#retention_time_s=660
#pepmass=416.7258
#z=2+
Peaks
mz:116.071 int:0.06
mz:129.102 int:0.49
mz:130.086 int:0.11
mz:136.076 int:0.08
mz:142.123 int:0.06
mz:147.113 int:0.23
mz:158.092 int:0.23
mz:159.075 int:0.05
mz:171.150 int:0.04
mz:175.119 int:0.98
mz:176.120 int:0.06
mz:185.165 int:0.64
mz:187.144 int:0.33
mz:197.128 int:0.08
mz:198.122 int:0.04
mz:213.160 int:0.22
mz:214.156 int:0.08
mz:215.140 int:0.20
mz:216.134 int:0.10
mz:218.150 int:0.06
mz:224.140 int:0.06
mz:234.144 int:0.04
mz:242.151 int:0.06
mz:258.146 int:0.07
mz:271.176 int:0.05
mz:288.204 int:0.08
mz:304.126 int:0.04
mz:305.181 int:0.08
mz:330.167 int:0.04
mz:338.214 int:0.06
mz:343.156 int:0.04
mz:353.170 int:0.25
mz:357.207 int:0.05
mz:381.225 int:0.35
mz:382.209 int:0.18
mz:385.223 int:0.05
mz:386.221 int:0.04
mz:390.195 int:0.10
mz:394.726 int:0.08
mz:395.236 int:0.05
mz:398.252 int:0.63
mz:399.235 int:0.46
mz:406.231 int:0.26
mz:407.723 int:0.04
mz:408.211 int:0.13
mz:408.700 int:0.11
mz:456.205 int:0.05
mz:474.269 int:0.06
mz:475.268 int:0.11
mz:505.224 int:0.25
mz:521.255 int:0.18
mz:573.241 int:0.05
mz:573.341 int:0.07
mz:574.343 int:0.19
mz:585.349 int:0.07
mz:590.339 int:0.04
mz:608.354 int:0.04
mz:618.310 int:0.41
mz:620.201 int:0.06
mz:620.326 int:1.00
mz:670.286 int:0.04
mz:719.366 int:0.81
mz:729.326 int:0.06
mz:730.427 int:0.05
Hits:
  ITIDNEK [98%]
Modifications: none; Monoisotopic mass: 831.4338 Da; Error: +3.9 ppm; Explained intensity: 30%; Bonds covered: 5 of 6; Taxon: Methanococcus maripaludis; Precursor neutral mass: 831.437 Da; Stretches of unproven order: N5-E6
Peak identities:
y1-H2O+ 129.102
y1-NH3+ 130.086
y1+ 147.113
a2+ 187.144
b2-H2O+ 197.128
b2+ 215.140
y2-H2O+ 258.146
int TID 330.167
y3+ 390.195
precursor-H2O++ 407.723
precursor-NH3++ 408.211
y4+ 505.224
y5+ 618.310
y6+ 719.366
Probably mixed in: IVVDTSAK, 2+, precursor 416.74. Ions: b2+ 213.160, y2+ 218.150, y3+ 305.181, y4+ 406.231, y5+ 521.255, y6+ 620.326

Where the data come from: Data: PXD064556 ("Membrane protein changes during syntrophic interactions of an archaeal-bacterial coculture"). The study's record names Nitratidesulfovibrio vulgaris str. Hildenborough and Methanococcus maripaludis S2. Sample conditions: treatment: monoculture; material: whole cells; medium: CCMA medium, anaerobic, 37 °C; time: stationary phase. Enzyme used for proteolysis: trypsin. Acquisition: HCD on Orbitrap Exploris 480.